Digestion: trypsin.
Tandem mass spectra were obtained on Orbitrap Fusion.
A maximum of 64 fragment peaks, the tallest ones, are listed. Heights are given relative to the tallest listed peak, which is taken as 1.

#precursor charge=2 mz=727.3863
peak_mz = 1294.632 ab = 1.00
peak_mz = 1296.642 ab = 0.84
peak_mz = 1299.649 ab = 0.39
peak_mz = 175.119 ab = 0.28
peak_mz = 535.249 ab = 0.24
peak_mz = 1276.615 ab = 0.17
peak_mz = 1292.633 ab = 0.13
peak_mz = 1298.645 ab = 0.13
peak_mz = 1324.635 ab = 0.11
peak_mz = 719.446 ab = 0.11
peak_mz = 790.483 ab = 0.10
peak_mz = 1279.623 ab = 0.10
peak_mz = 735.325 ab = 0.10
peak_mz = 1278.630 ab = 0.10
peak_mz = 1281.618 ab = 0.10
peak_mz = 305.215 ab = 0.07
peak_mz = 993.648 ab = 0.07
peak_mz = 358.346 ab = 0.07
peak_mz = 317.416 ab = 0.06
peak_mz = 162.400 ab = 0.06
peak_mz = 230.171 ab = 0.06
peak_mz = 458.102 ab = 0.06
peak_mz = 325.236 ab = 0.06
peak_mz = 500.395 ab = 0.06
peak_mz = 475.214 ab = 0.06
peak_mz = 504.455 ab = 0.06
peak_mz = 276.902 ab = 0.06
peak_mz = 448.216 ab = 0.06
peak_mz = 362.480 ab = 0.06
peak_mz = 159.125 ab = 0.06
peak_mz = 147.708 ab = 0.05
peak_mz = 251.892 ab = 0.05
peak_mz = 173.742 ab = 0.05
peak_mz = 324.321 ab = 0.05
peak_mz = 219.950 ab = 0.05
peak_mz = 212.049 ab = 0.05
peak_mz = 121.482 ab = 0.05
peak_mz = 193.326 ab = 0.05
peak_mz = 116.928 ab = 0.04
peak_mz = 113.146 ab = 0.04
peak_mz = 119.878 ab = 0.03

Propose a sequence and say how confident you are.
[Acetyl]-MLK[TMTpro]AESSGER (near certain, 99%)

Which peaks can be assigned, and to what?
mz,ion
175.119,y1 +R
448.216,y4 +SGE
535.249,y5 +S
735.325,y7 +AE
719.446,b3 +[Acetyl]-MLK[TMTpro]
790.483,b4 +A
305.215,intact tag

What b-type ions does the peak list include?
b3 and b4.

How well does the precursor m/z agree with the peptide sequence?
The m/z calculates to 727.3856, so the error is +0.9 ppm.

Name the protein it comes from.
Neurabin-1 (Ppp1r9a, H3BJD6), residues 1 to 10.